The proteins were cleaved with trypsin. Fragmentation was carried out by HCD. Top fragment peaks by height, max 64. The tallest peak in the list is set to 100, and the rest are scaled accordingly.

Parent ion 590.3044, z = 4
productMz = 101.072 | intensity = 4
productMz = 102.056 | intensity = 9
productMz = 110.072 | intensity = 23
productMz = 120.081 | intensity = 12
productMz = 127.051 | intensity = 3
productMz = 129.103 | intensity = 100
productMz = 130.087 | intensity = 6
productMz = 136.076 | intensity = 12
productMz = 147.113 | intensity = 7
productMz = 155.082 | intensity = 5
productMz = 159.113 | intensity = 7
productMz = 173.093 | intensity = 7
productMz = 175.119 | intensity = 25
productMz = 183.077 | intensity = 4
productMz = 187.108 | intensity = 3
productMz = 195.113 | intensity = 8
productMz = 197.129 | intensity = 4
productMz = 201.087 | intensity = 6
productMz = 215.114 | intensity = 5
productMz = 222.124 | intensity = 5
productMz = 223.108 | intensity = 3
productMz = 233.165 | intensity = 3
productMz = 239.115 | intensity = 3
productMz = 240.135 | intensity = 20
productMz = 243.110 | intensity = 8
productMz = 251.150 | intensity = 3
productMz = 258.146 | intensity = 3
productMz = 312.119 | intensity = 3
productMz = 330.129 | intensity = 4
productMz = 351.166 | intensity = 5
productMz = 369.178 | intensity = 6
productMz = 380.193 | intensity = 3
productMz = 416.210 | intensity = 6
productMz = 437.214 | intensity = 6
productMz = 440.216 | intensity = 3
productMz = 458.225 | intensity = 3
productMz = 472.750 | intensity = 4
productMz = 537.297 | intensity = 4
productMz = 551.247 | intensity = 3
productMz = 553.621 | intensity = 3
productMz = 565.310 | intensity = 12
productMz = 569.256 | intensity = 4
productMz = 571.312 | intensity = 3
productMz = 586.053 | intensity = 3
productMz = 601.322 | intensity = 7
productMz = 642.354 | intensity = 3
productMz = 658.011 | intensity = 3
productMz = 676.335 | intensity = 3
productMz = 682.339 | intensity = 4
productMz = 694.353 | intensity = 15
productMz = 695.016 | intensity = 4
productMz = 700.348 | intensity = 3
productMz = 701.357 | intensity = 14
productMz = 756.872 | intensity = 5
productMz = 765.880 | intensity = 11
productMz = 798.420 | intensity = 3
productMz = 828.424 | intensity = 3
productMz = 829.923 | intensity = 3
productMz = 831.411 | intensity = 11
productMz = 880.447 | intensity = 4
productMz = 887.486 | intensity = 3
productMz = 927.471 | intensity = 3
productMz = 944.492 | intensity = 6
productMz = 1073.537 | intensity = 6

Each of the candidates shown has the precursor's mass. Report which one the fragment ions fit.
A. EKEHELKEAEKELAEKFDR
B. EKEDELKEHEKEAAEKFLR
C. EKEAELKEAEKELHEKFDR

Answer: C

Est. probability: 99%
Annotated peaks:
* 102.06 = a1
* 110.07 = imm(H)
* 120.08 = imm(F)
* 173.09 = internal EA-CO
* 175.12 = y1
* 183.08 = internal EA-H2O
* 201.09 = internal EA
* 240.14 = b2-H2O
* 251.15 = internal LH
* 258.15 = b2
* 312.12 = internal EAE-H2O
* 330.13 = internal EAE
* 369.18 = b3-H2O
* 380.19 = internal ELH
* 416.21 = y6(2+)
* 437.21 = y3
* 440.22 = b4-H2O
* 458.23 = b4
* 472.75 = y7(2+)
* 553.62 = y13(3+)
* 565.31 = y4
* 569.26 = b5-H2O
* 586.05 = p-NH3(4+)
* 601.32 = y9(2+)
* 658.01 = y16(3+)
* 676.34 = y5-H2O
* 682.34 = b6-H2O
* 694.35 = y5
* 700.35 = b6
* 701.36 = y11(2+)
* 756.87 = y12-H2O(2+)
* 765.88 = y12(2+)
* 829.92 = y13(2+)
* 831.41 = y6
* 927.47 = y7-NH3
* 944.49 = y7
* 1073.54 = y8